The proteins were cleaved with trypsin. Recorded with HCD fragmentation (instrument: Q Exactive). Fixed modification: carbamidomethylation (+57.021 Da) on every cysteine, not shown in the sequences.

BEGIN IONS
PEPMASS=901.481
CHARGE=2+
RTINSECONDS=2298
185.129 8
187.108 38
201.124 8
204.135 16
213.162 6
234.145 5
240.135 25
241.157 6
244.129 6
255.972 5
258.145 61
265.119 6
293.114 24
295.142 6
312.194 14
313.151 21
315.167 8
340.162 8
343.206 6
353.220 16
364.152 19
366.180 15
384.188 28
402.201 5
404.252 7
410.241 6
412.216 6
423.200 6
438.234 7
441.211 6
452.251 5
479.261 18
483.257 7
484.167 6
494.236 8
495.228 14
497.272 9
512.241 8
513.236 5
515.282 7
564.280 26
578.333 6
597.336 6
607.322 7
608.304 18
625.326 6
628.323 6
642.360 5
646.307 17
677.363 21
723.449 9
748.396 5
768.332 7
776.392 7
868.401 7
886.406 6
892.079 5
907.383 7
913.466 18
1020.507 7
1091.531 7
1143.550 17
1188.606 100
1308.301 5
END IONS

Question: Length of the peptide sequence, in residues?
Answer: It contains 19 residues.

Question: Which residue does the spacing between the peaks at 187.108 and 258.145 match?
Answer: Here the gap is 71.037, a match for alanine (A) with its residue mass of 71.037.

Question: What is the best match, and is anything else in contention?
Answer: {"SVALSGVPAGNTALCTVGK": 0.99}

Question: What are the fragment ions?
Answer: 185.129 is AL internal; 187.108 is b2+; 201.124 is LS internal; 204.135 is y2+; 240.135 is b3-H2O+; 244.129 is SGV internal; 258.145 is b3+; 340.162 is PAGN internal; 353.220 is b4-H2O+; 404.252 is y4+; 441.211 is PAGNT internal; 497.272 is b6-H2O+; 515.282 is b6+; 564.280 is y5+; 677.363 is y6+; 748.396 is y7+; 1020.507 is y10+; 1188.606 is y12+